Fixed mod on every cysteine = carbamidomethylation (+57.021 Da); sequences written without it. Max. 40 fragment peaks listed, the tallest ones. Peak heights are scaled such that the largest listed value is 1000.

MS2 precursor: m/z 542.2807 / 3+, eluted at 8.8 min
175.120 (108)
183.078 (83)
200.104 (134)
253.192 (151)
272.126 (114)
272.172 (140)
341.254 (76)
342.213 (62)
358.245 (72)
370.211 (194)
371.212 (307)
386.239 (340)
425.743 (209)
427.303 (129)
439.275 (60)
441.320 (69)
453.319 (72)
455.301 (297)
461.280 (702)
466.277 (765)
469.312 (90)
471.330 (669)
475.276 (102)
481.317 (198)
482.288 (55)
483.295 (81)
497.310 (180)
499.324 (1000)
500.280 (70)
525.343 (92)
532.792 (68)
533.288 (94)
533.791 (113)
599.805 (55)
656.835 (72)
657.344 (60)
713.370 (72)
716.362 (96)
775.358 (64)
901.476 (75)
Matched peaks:
* 183.078 = b2-NH3
* 200.104 = b2
* 342.213 = a4
* 370.211 = b4
* 500.280 = y5
* 599.805 = y12 2+
* 656.835 = y14 2+
* 713.370 = y15 2+
* 716.362 = y7
* 901.476 = y9
Best hit: AQIGGPEAGKSEQPGAK [0.90]
Modified residues: none
Elemental formula: C68H113N21O25
Precursor mass error: -0.8 ppm
Intensity explained: 12%
Bonds covered: 7 of 16
Neutral mass: 1623.820 Da

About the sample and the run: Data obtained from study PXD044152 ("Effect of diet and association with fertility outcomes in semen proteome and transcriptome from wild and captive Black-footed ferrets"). Organism: Mustela nigripes. Recorded for this sample: material: semen (pooled by diet group); method: C18 nanoLC 60 min, Orbitrap Exploris 480, data-dependent acquisition. Digestion was done with trypsin.